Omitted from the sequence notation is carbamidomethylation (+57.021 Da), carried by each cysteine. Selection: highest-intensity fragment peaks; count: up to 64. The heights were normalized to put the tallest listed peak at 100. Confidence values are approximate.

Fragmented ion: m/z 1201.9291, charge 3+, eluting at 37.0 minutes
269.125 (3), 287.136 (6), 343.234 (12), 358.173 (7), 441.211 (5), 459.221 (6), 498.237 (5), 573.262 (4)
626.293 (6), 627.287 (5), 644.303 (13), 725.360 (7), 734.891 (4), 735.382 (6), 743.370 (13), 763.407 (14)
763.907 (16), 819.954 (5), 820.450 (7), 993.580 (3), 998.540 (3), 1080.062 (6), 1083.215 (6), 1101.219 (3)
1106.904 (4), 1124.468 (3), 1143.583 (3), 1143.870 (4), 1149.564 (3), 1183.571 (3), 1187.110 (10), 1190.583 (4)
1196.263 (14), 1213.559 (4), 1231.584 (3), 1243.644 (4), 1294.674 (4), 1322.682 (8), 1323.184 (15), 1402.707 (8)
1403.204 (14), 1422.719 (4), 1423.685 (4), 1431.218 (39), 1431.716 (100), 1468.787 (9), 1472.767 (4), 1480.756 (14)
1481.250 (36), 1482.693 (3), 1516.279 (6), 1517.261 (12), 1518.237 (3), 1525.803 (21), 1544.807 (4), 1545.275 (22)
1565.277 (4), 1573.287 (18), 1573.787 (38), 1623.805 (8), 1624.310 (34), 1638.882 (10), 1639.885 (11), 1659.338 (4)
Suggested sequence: ASQATGGAVGCGTISQYQ(deam)QVLGPNYTHAVETLPVK
Reliability: 0.30
Lower-ranked matches: ASQATGGAVGCGTISQYQQ(deam)VLGPNYTHAVETLPVK [0.30]; ASQATGGAVGCGTISQ(deam)YQQVLGPNYTHAVETLPVK [0.25]
Source protein: Foldase protein PrsA (prsA, A0A0D8FUV8)
Residues: 209-243
Protein's organism: Ferrimicrobium acidiphilum
Neutral mass: 3602.765 Da
What each peak is for the leading candidate:
269.125  b3-H2O
287.136  b3
343.234  y3
358.173  b4
441.211  b5-H2O
459.221  b5
498.237  b6-H2O
573.262  b7
626.293  b8-H2O
644.303  b8
725.360  b9-H2O
734.891  y13^2
743.370  b9
763.407  y14^2
763.907  y14^2 isotope
819.954  y15^2
820.450  y15^2 isotope
993.580  y9
1143.583  y20^2
1187.110  y21^2
1196.263  parent-NH3^3
1213.559  b14-H2O
1231.584  b14
1243.644  y22^2
1322.682  y24^2
1323.184  y24^2 isotope
1402.707  y25^2
1403.204  y25^2 isotope
1422.719  y26-NH3^2
1431.218  y26^2
1431.716  y26^2 isotope
1468.787  y13
1480.756  y27^2
1481.250  y27^2 isotope
1516.279  y28^2
1525.803  y14
1573.287  y30^2
1573.787  y30^2 isotope
1623.805  y31^2
1638.882  y15
1639.885  y15 isotope
1659.338  y32^2

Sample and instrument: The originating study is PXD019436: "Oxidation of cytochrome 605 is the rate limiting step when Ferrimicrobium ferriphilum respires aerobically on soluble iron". Sample source (organism): Ferrimicrobium acidiphilum DSM 19497. The proteins were cleaved with trypsin. Instrument = Orbitrap Fusion; fragmentation = HCD.